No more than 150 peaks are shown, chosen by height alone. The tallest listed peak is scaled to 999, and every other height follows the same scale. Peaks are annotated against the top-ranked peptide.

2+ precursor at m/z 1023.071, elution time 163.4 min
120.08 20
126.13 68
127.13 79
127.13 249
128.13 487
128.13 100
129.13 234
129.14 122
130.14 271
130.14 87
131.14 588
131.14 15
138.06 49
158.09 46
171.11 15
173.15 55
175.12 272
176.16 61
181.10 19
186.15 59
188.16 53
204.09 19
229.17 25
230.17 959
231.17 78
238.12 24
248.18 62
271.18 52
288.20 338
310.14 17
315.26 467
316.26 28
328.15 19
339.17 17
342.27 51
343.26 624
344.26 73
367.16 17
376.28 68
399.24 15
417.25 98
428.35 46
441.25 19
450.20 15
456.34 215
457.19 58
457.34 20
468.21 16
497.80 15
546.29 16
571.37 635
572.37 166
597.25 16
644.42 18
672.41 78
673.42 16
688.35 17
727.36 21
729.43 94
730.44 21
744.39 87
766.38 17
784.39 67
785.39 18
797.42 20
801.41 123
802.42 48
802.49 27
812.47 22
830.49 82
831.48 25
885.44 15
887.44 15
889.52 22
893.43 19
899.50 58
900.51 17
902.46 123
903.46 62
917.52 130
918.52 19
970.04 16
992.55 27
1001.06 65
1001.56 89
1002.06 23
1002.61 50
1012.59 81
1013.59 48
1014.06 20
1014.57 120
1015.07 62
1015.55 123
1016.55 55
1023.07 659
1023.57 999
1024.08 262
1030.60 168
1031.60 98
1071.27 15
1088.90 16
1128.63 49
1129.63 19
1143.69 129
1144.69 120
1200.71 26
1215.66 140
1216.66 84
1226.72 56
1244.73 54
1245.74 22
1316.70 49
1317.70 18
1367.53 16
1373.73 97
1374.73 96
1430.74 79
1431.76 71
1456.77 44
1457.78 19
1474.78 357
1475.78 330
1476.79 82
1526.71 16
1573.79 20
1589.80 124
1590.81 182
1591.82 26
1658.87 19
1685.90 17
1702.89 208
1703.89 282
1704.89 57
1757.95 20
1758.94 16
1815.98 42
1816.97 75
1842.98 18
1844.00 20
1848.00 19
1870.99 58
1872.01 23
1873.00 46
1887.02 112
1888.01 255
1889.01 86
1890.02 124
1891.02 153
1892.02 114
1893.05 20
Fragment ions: 126.13 reporter; 127.13 reporter; 127.13 reporter; 128.13 reporter; 128.13 reporter; 129.13 reporter; 129.14 reporter; 130.14 reporter; 130.14 reporter; 131.14 reporter; 131.14 reporter; 158.09 y1-NH3; 175.12 y1; 230.17 intact tag; 231.17 intact tag isotope; 271.18 y2-NH3; 288.20 y2; 310.14 PTE-H2O internal; 315.26 a1; 316.26 a1 isotope; 328.15 PTE internal; 343.26 b1; 344.26 b1 isotope; 399.24 y3-H2O; 417.25 y3; 428.35 a2; 456.34 b2; 457.19 PTEE internal; 457.34 b2 isotope; 546.29 y4; 571.37 b3; 572.37 b3 isotope; 644.42 a4; 672.41 b4; 673.42 b4 isotope; 727.36 y6-NH3; 729.43 b5; 730.44 b5 isotope; 744.39 y6; 784.39 y7-NH3; 785.39 y7-NH3 isotope; 801.41 y7; 802.42 y7 isotope; 802.49 a6; 812.47 b6-H2O; 830.49 b6; 831.48 b6 isotope; 885.44 y8-NH3; 889.52 a7; 899.50 b7-H2O; 900.51 b7-H2O isotope; 902.46 y8; 903.46 y8 isotope; 917.52 b7; 918.52 b7 isotope; 1002.61 a8; 1012.59 b8-H2O; 1013.59 b8-H2O isotope; 1014.06 parent-H2O++; 1015.55 y9; 1016.55 y9 isotope; 1023.07 parent++; 1023.57 parent++ isotope; 1024.08 parent++ 2nd isotope; 1030.60 b8; 1031.60 b8 isotope; 1128.63 y10; 1129.63 y10 isotope; 1143.69 b9; 1144.69 b9 isotope; 1215.66 y11; 1216.66 y11 isotope; 1226.72 b10-H2O; 1244.73 b10; 1245.74 b10 isotope; 1316.70 y12; 1317.70 y12 isotope; 1373.73 y13; 1374.73 y13 isotope; 1456.77 y14-H2O; 1457.78 y14-H2O isotope; 1474.78 y14; 1475.78 y14 isotope; 1476.79 y14 2nd isotope; 1589.80 y15; 1590.81 y15 isotope; 1591.82 y15 2nd isotope; 1702.89 y16; 1703.89 y16 isotope; 1704.89 y16 2nd isotope; 1757.95 b15; 1758.94 b15 isotope
Interpretation: [TMT6plex]-ILDTGTSLITGPTEEIR
Certainty: 0.99
Modified residues: a TMT 6/10/11-plex tag on the N-terminus; Backbone bonds with an ion: 15 of 16; Protein's organism: Homo sapiens; Precursor neutral mass: 2044.127 Da; Peptide ends: one end was not made by the enzyme

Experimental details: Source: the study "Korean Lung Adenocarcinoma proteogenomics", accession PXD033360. In terms of species, the sample is from Homo sapiens. Experimental condition: material: lung tissue; clinical group: never-smoker lung adenocarcinoma without EGFR or ALK alteration; extract: tryptic peptides, high-pH reversed-phase fraction, global proteome; fraction: 20. The proteins were cleaved with trypsin. Acquisition: HCD on Q Exactive.